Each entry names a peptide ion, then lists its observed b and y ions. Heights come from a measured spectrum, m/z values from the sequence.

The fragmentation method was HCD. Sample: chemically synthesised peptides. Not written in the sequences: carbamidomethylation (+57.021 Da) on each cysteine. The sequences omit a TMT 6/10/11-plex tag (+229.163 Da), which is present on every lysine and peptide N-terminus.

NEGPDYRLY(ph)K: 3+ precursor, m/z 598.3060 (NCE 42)
-----
344.213;25.0 = b1
366.698;5.0 = y3++
376.276;20.0 = y1
444.749;6.0 = y4++
473.256;30.0 = b2
526.281;100.0 = y5++
530.277;25.0 = b3
531.264;13.0 = b7++
583.794;1.0 = y6++
587.806;2.0 = b8++
619.305;19.0 = y2
627.330;3.0 = b4
632.320;2.0 = y7++
660.831;6.0 = y8++
709.321;1.0 = b9++
732.389;20.0 = y3
742.357;72.0 = b5
905.420;3.0 = b6
-----

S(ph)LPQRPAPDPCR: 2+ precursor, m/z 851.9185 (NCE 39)
-----
175.119;20.0 = y1
335.150;1.0 = y2
397.169;1.0 = b1
432.202;100.0 = y3
812.372;4.0 = y7
-----

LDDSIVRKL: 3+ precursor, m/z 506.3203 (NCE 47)
-----
132.102;2.0 = y1
323.234;2.0 = y3++
343.254;19.0 = b1
372.768;4.0 = y4++
429.310;2.0 = y5++
458.281;40.0 = b2
472.826;29.0 = y6++
489.360;33.0 = y2
514.801;4.0 = b7++
530.340;9.0 = y7++
573.308;100.0 = b3
587.853;7.0 = y8++
645.461;1.0 = y3
660.340;57.0 = b4
744.529;1.0 = y4
773.424;12.0 = b5
872.493;4.0 = b6
944.645;1.0 = y6
1028.594;1.0 = b7
1174.699;2.0 = y8
-----

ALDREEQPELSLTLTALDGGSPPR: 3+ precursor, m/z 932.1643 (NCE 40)
-----
175.119;11.0 = y1
272.172;4.0 = y2
301.207;8.0 = b1
343.213;5.0 = b4++
369.224;23.0 = y3
407.735;4.0 = b5++
414.291;6.0 = b2
456.257;3.0 = y4
472.256;16.0 = b6++
513.278;4.0 = y5
529.318;17.0 = b3
536.285;19.0 = b7++
570.299;100.0 = y6
584.812;8.0 = b8++
649.333;60.0 = b9++
685.326;17.0 = y7
705.875;27.0 = b10++
749.391;45.0 = b11++
798.410;18.0 = y8
805.933;16.0 = b12++
814.462;1.0 = b5
856.457;20.0 = b13++
869.448;22.0 = y9
912.999;4.0 = b14++
943.505;12.0 = b6
963.523;3.0 = b15++
970.495;34.0 = y10
999.041;1.0 = b16++
1055.537;6.0 = y20++
1071.563;15.0 = b7
1083.579;18.0 = y11
1113.097;2.0 = b18++
1133.587;4.0 = y21++
1141.608;3.0 = b19++
1184.627;22.0 = y12
1247.643;1.0 = y23++
1297.659;17.0 = b9
1310.687;3.0 = b23++
1384.743;11.0 = y14
1410.743;2.0 = b10
1497.827;7.0 = y15
1723.922;3.0 = y17
-----

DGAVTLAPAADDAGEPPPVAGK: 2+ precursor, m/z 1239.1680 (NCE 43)
-----
345.197;30.0 = b1
376.276;18.0 = y1
402.219;30.0 = b2
433.297;38.0 = y2
473.256;100.0 = b3
504.334;42.0 = y3
572.324;76.0 = b4
603.403;5.0 = y4
673.372;91.0 = b5
700.456;38.0 = y5
786.456;47.0 = b6
797.508;66.0 = y6
857.493;38.0 = b7
894.561;51.0 = y7
1025.583;2.0 = b9
1151.662;1.0 = y10
1211.647;1.0 = b11
1326.674;2.0 = b12
-----

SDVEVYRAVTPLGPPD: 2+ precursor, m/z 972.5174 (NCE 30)
-----
231.098;68.0 = y2
317.202;4.0 = b1
328.150;100.0 = y3
385.172;29.0 = y4
432.229;20.0 = b2
531.298;14.0 = b3
575.309;2.0 = b8++
595.309;51.0 = y6
624.843;7.0 = b9++
660.340;24.0 = b4
675.367;25.0 = b10++
696.356;18.0 = y7
723.893;6.0 = b11++
759.409;16.0 = b5
780.435;43.0 = b12++
808.946;63.0 = b13++
857.472;100.0 = b14++
905.999;16.0 = b15++
922.472;5.0 = b6
1022.563;5.0 = y10
1078.573;5.0 = b7
1149.610;3.0 = b8
1185.626;10.0 = y11
1248.679;12.0 = b9
1284.695;13.0 = y12
1349.726;22.0 = b10
1413.737;8.0 = y13
1512.806;8.0 = y14
1559.863;10.0 = b12
1616.885;21.0 = b13
-----

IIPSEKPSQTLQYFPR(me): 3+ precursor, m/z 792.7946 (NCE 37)
-----
189.135;14.0 = y1
286.187;9.0 = y2
343.254;100.0 = b1
433.256;7.0 = y3
456.338;87.0 = b2
563.865;53.0 = b6++
596.319;8.0 = y4
625.830;3.0 = y10++
640.423;6.0 = b4
655.908;7.0 = b8++
719.937;12.0 = b9++
724.378;7.0 = y5
769.466;11.0 = b5
770.461;21.0 = b10++
804.459;26.0 = y11++
827.003;16.0 = b11++
837.462;8.0 = y6
868.980;4.0 = y12++
891.032;34.0 = b12++
912.496;7.0 = y13++
938.509;10.0 = y7
961.023;86.0 = y14++
972.564;19.0 = b13++
1017.565;20.0 = y15++
1066.568;6.0 = y8
1153.600;7.0 = y9
1250.653;36.0 = y10
-----

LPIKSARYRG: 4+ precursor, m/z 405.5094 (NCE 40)
-----
232.140;3.0 = y2
311.675;2.0 = y5++
343.254;100.0 = b1
355.191;2.0 = y6++
395.204;9.0 = y3
408.945;1.0 = b7+++
426.261;19.0 = y9+++
440.307;5.0 = b2
455.828;8.0 = b4++
499.344;3.0 = b5++
533.820;1.0 = y7++
551.305;2.0 = y4
638.888;6.0 = y9++
-----

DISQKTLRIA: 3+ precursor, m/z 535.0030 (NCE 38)
-----
203.139;16.7 = y2
345.197;91.7 = b1
359.240;8.3 = y3
458.281;58.3 = b2
472.324;16.7 = y4
515.818;100.0 = b5++
529.848;8.3 = y7++
545.313;25.0 = b3
566.342;83.3 = b6++
573.372;41.7 = y5
622.884;50.0 = b7++
629.906;91.7 = y9++
673.372;8.3 = b4
-----

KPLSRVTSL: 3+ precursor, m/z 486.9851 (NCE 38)
-----
132.102;21.1 = y1
219.134;29.5 = y2
294.218;100.0 = b1++
320.182;3.2 = y3
342.744;3.2 = b2++
399.286;28.4 = b3++
436.764;4.2 = y8++
442.802;16.8 = b4++
520.853;5.3 = b5++
575.351;2.1 = y5
587.428;13.7 = b1
620.911;2.1 = b7++
662.383;10.5 = y6
775.467;8.4 = y7
872.520;92.6 = y8
-----

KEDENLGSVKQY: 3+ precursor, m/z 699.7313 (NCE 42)
-----
182.081;4.0 = y1
294.218;4.0 = b1++
310.140;2.0 = y2
358.739;9.0 = b2++
416.252;100.0 = b3++
480.774;38.0 = b4++
537.795;71.0 = b5++
594.337;17.0 = b6++
622.848;36.0 = b7++
666.364;23.0 = b8++
667.398;38.0 = y3
715.898;6.0 = b9++
716.471;5.0 = b2
766.466;10.0 = y4
831.498;29.0 = b3
853.498;13.0 = y5
910.520;33.0 = y6
960.540;8.0 = b4
1023.604;7.0 = y7
1074.583;21.0 = b5
1137.646;6.0 = y8
1187.667;5.0 = b6
1244.689;8.0 = b7
1266.689;4.0 = y9
1331.721;7.0 = b8
1381.716;2.0 = y10
1430.789;5.0 = b9
1510.759;2.0 = y11
-----